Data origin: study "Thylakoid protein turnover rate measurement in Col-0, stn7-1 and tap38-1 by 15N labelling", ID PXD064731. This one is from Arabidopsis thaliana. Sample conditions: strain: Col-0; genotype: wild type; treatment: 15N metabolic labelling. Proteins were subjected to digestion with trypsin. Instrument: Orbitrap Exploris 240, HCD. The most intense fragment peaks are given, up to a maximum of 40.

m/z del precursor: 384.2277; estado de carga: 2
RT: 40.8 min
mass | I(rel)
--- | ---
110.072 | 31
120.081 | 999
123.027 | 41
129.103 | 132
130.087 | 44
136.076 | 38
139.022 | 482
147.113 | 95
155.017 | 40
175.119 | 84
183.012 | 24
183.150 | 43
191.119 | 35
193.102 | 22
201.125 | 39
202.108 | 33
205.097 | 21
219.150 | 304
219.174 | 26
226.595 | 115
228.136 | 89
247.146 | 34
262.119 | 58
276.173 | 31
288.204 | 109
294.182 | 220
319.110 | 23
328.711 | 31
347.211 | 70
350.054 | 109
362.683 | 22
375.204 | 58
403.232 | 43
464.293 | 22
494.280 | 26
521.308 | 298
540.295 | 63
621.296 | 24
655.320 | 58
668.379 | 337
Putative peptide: VFGGLFK, probability 98%
Chemical formula: C39H58N8O8 | Matched intensity: 63% | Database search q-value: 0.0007 | Neutral mass: 766.441 Da | Residues whose order the peaks leave open: G4-L5
Interpreted peaks: 147.113 -> y1, 294.182 -> y2, 464.293 -> y4, 521.308 -> y5, 668.379 -> y6, 247.146 -> b2, 129.103 -> y1-H2O, 130.087 -> y1-NH3, 219.150 -> a2, 276.173 -> a3, 205.097 -> int FG, 228.136 -> int GGL, 262.119 -> int FGG, 375.204 -> int FGGL, 120.081 -> Imm-F